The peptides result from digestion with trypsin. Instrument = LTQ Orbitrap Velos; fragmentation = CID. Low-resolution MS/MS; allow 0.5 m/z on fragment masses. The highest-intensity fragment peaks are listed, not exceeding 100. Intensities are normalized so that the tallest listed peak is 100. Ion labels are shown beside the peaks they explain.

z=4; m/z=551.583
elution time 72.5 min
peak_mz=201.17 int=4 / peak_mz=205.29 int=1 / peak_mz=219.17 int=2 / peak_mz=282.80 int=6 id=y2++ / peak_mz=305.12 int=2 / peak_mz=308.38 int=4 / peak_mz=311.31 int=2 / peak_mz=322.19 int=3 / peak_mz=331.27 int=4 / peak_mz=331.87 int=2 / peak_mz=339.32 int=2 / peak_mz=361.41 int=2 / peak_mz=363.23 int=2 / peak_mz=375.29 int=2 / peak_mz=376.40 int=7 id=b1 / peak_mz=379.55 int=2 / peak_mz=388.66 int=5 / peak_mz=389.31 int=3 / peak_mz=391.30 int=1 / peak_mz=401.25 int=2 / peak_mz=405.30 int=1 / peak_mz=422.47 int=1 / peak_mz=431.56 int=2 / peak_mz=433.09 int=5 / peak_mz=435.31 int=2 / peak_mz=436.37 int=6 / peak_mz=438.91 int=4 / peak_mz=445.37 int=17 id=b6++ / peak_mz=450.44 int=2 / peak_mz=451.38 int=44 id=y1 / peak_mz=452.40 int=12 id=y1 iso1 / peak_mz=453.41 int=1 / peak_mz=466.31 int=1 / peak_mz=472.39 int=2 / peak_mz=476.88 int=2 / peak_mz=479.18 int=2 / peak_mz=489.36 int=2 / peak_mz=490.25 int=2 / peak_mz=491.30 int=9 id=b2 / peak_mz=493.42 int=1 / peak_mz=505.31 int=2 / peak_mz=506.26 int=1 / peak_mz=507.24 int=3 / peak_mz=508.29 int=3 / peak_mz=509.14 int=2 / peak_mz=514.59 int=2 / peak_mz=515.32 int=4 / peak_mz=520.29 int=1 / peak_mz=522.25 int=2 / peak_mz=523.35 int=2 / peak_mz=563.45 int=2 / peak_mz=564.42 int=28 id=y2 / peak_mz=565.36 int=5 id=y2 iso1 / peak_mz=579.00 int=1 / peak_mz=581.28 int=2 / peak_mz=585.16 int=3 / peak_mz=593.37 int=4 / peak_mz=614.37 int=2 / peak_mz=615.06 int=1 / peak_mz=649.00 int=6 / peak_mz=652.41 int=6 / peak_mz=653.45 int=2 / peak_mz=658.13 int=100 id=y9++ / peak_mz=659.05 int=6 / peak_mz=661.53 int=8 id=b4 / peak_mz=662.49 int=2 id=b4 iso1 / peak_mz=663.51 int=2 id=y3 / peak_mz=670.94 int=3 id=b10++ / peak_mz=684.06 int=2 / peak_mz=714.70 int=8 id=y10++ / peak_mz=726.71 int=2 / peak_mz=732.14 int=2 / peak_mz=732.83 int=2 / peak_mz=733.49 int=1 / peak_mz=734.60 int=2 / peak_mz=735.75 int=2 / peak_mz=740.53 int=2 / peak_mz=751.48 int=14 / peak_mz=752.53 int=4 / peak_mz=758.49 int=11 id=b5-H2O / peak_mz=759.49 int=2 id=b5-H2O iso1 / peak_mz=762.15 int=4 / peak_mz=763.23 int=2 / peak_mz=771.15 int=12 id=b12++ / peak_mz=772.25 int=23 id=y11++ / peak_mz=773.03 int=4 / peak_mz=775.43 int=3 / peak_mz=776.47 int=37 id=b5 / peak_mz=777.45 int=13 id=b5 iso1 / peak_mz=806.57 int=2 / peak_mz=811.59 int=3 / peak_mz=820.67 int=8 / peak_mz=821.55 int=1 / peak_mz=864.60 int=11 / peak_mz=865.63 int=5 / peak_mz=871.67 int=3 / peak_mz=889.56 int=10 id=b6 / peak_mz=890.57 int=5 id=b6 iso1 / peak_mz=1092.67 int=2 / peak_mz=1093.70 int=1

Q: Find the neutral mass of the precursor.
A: Subtract 1.00728 from the m/z and multiply the result by 4: 2202.303 Da.

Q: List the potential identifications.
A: {"(+304.21)-ADGLDIPQLLEAVLK(+304.21)": "very strong"}

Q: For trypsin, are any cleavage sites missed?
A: None.

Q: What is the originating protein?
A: Fucose mutarotase (RGD1311186_predicted, A6HXF9, Rattus norvegicus), residues 50 to 64; it is shared, with other genes numbering 1.